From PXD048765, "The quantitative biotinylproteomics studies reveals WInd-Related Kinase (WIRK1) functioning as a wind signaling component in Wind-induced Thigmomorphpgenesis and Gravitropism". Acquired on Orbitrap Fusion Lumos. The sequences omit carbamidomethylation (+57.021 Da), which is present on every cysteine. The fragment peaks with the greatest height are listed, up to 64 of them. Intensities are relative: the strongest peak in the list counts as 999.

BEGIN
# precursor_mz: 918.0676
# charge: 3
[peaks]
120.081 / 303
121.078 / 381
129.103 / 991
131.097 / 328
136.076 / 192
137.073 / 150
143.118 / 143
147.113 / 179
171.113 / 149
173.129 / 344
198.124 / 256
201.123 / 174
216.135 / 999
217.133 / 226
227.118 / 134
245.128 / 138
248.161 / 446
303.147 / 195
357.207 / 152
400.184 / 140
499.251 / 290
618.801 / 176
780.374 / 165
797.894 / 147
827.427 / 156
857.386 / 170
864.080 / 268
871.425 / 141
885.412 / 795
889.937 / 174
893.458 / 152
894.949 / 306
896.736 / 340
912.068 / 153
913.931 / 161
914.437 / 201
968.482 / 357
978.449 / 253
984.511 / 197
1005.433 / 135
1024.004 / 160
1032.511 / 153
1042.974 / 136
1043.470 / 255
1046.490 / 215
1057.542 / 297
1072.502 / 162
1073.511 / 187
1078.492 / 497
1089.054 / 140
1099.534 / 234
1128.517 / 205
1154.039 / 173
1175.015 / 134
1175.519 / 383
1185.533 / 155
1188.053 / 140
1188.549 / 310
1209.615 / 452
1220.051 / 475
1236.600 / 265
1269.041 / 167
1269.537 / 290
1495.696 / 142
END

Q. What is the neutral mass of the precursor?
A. Evaluating 3 × (m/z − 1.00728) gives 2751.181 Da.

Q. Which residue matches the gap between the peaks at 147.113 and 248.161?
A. The spacing comes out at 101.048. That corresponds to threonine (T), residue mass 101.048.

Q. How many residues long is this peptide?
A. Number of residues: 23.

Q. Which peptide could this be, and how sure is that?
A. SKS(ph)DVAEELMSQMHDLSFM(ox)LETK
Estimated probability: 0.95
Runners-up: none close

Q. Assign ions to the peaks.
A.
- immonium F, 120.081
- y1-H2O, 129.103
- int. VA-CO, 143.118
- y1, 147.113
- int. VA, 171.113
- int. LS-CO, 173.129
- b2-H2O, 198.124
- int. LS, 201.123
- b2, 216.135
- int. LM-CO, 217.133
- int. LM, 245.128
- y2, 248.161
- b4-H3PO4, 400.184
- b5-H3PO4, 499.251
- y10(2+), 618.801
- y14(2+), 857.386
- y7, 871.425
- precursor-H3PO4(3+), 885.412
- precursor-CH4SO(3+), 896.736
- precursor-H2O(3+), 912.068
- y15(2+), 913.931
- y15(2+) M+1, 914.437
- y16(2+), 978.449
- y8, 984.511
- y17(2+), 1042.974
- y17(2+) M+1, 1043.470
- y18-CH4SO(2+), 1046.490
- b10-H3PO4, 1072.502
- b10-H3PO4 M+1, 1073.511
- y18(2+), 1078.492
- y9, 1099.534
- y20(2+), 1185.533
- y21-H3PO4(2+), 1220.051
- y10, 1236.600
- y21(2+), 1269.041
- y21(2+) M+1, 1269.537
- y12, 1495.696

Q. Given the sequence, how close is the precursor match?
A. Calc. m/z 918.0687, error -1.2 ppm.

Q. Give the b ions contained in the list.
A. b2.